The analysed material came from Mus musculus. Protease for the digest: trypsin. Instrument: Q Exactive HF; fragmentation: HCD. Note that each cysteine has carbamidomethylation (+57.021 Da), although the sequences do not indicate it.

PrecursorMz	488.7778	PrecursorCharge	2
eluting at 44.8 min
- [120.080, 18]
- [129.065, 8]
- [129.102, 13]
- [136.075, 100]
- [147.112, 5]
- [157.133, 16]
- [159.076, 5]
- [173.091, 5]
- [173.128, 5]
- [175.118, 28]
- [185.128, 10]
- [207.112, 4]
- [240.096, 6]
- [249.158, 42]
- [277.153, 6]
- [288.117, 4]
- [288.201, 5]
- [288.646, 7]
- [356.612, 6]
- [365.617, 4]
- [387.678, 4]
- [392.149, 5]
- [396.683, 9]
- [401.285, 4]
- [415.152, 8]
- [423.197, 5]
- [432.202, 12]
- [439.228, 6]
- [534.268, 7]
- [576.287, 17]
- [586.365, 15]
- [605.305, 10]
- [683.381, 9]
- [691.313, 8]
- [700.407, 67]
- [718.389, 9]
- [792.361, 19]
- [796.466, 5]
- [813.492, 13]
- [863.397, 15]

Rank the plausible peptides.
YLNGQLIR
Certainty: very strong

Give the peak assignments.
136.075 → Y immonium
175.118 → y1
249.158 → a2
277.153 → b2
288.201 → y2
401.285 → y3
586.365 → y5
683.381 → y6-NH3
700.407 → y6
796.466 → y7-NH3
813.492 → y7